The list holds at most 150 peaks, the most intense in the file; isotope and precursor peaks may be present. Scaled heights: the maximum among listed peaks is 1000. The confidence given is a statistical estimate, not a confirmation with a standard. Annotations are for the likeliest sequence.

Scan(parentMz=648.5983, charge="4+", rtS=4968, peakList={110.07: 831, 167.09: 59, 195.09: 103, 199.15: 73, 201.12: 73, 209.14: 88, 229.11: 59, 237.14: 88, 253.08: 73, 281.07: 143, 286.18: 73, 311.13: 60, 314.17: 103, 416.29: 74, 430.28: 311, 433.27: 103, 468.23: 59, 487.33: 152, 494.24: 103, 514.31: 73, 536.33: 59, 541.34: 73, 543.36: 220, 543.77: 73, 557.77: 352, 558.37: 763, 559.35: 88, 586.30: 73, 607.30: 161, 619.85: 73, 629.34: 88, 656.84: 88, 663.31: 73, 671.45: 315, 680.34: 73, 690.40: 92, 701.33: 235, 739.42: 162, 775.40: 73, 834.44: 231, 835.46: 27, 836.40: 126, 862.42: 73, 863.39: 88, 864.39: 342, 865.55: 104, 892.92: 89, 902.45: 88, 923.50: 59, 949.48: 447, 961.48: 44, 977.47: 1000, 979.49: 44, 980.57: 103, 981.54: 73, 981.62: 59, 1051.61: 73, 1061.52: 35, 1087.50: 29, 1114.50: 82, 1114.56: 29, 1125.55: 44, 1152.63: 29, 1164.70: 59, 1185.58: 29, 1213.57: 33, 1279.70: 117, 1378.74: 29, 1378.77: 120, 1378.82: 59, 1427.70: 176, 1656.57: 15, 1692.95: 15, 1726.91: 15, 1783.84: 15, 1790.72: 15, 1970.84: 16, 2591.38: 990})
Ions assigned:
487.33 y4
558.37 y5
671.45 y6
865.55 y8
433.27 y8²⁺
980.57 y9
1051.61 y10
1164.70 y11
1279.70 y12
1378.77 y13
739.42 y14²⁺
586.30 b6
701.33 b7
864.39 b8
977.47 b9
557.77 b10²⁺
607.30 b11²⁺
656.84 b12²⁺
1427.70 b13
1783.84 b17
286.18 y2-NH3
541.34 y5-NH3
949.48 a9
2591.38 precursor
110.07 H immonium
Candidate: DGTGVRDYIHVVDLADGHIAALRK, probability 99%
Modified residues: none
Molecular formula: C113H183N35O35
Theoretical neutral mass: 2590.3616 Da
Matched intensity: 64%
Backbone bonds with an ion: 15 of 23
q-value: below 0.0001
Observed mass: 2590.364 Da
Order not fixed by the main ion series: D1-R6, A21-K24

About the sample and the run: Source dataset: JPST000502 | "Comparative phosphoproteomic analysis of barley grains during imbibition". Experimental condition: organism: Hordeum vulgare; strain: Golden Promise; material: embryo; extract: phosphopeptide enrichment (HAMMOC, titania). Peptides were generated by digestion with trypsin. The mass spectrometer used for acquisition was TripleTOF 5600.